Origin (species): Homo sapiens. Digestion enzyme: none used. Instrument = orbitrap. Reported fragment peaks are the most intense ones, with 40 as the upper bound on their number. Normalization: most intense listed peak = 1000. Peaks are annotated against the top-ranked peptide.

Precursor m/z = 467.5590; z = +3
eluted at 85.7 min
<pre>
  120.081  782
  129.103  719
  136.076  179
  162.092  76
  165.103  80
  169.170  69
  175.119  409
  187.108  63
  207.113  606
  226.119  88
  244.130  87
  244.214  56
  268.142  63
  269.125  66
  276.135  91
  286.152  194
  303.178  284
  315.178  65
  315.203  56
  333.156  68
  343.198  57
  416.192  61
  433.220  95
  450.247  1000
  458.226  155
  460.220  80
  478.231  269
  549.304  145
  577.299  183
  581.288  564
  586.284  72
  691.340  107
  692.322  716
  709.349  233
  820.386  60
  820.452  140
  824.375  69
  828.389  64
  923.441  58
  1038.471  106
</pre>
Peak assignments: 175.12 [y1 +R] | 303.18 [y2 +Q] | 450.25 [y3 +F] | 581.29 [y4 +M] | 709.35 [y5 +Q] | 824.38 [y6 +D] | 923.44 [y7 +V] | 1038.47 [y8 +D] | 478.23 [b4] | 577.30 [b5 +V] | 692.32 [b6 +D] | 820.39 [b7 +Q] | 286.15 [y2-NH3] | 433.22 [y3-NH3] | 460.22 [b4-H2O] | 207.11 [a2] | 549.30 [a5] | 244.13 [int. KD] | 276.14 [int. FQ] | 343.20 [int. KDV] | 458.23 [int. KDVD] | 120.08 [imm(F)]
Ranking:
1. SFKDVDQMFQR (high)
PTMs: none
Monoisotopic mass: 1399.6554 Da
Share of listed intensity explained: 75%
Species: Homo sapiens
Precursor neutral mass: 1399.655 Da